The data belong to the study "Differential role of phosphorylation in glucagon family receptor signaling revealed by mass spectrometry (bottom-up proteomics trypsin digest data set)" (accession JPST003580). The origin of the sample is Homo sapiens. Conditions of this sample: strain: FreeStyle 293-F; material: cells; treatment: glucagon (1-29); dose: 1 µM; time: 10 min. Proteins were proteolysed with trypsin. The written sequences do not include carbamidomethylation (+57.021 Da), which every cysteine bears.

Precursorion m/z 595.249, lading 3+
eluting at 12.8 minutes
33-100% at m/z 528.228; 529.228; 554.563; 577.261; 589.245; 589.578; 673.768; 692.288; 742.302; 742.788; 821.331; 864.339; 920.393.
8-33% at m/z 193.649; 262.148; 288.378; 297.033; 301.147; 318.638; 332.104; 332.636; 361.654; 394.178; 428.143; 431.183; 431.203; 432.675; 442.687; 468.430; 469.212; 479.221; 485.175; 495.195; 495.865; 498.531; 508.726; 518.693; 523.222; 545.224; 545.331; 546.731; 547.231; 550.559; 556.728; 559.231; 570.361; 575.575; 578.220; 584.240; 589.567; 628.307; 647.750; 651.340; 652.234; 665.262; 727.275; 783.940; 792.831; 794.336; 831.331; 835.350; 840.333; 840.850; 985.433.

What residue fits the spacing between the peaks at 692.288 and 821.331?
A residue mass of 129.043, that of glutamate (E), matches the observed gap of 129.043.

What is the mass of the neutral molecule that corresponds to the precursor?
That works out to 1782.725 Da: (m/z − 1.00728) × 3.

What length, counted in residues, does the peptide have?
It has 15 residues.

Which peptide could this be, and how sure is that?
1) NSVHCEHVEDEGESR (confidence 99%)

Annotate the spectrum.
262.148  y2
301.147  b3
431.183  y4-NH3
432.675  b7^2+
528.228  y13^3+
529.228  y9^2+
546.731  b9^2+
577.261  y5
589.245  precursor-H2O^3+
589.578  precursor-NH3^3+
665.262  y11-NH3^2+
673.768  y11^2+
692.288  y6
727.275  b6
742.302  y12^2+
821.331  y7
835.350  y14^2+
864.339  b7
920.393  y8